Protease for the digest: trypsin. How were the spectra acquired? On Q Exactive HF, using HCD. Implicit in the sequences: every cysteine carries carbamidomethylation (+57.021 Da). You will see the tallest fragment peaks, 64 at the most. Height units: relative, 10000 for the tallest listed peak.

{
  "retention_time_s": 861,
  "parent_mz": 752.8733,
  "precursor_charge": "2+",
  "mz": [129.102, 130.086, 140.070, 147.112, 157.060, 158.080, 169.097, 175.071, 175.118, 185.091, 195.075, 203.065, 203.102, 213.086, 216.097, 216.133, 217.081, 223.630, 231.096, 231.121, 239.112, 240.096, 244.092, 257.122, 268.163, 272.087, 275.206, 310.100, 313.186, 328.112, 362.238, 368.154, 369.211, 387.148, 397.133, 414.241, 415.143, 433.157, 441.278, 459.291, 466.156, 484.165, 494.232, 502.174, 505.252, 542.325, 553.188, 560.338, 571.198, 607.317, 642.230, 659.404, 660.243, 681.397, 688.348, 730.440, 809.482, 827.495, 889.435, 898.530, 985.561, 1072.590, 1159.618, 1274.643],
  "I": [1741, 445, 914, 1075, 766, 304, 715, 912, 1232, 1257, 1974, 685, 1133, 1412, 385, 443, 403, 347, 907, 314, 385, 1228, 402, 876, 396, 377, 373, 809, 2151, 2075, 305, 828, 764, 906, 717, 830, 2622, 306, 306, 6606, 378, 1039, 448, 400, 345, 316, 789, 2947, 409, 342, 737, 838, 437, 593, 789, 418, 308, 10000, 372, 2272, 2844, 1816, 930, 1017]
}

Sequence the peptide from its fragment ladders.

Precursor m/z 752.8733, charge 2+, neutral mass 1503.732 Da.

y ladder, starting at 19.018 for water plus a proton, read from the C-terminus:
y1 147.112: +128.094 = K
y2 275.206: +128.094 = K
y3 362.238: +87.032 = S
y4 459.291: +97.053 = P
y5 560.338: +101.047 = T
y6 659.404: +99.066 = V
y7 730.440: +71.036 = A
y8 827.495: +97.055 = P
y9 898.530: +71.035 = A
y10 985.561: +87.031 = S
y11 1072.590: +87.029 = S
y12 1159.618: +87.028 = S
y13 1274.643: +115.025 = D
Interval from the last y ion to the full peptide (MH+): 230.10 = tentatively E + T, or M + V, order unknown

From the N-terminus, the b series, with one proton (1.007) as its origin:
b2 231.096: +230.089 = tentatively E + T, order unknown
b4 433.157: +202.061 = tentatively A + M, or D + S, order unknown

These singly charged ions give only part of the sequence: [230.089 Da]DSSSAPAVTPSKK.

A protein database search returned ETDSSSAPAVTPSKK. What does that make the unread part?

The gap of 230.089 is ET, calculated 230.090.
Whole peptide: calculated 1503.742 Da, measured 1503.732.

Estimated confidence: very high, 99%
What each peak is:
147.112 y1
275.206 y2
362.238 y3
459.291 y4
560.338 y5
659.404 y6
730.440 y7
827.495 y8
898.530 y9
985.561 y10
1072.590 y11
1159.618 y12
1274.643 y13
688.348 y14(2+)
231.096 b2
433.157 b4
129.102 y1-H2O
130.086 y1-NH3
441.278 y4-H2O
542.325 y5-H2O
809.482 y8-H2O
213.086 b2-H2O
328.112 b3-H2O
415.143 b4-H2O
502.174 b5-H2O
660.243 b7-H2O
203.102 a2
157.060 int. SS-H2O
169.097 int. AP
175.071 int. SS
185.091 int. PS
203.065 int. DS
216.133 int. SK
217.081 int. TD
268.163 int. PAV
313.186 int. PSK
369.211 int. PAVT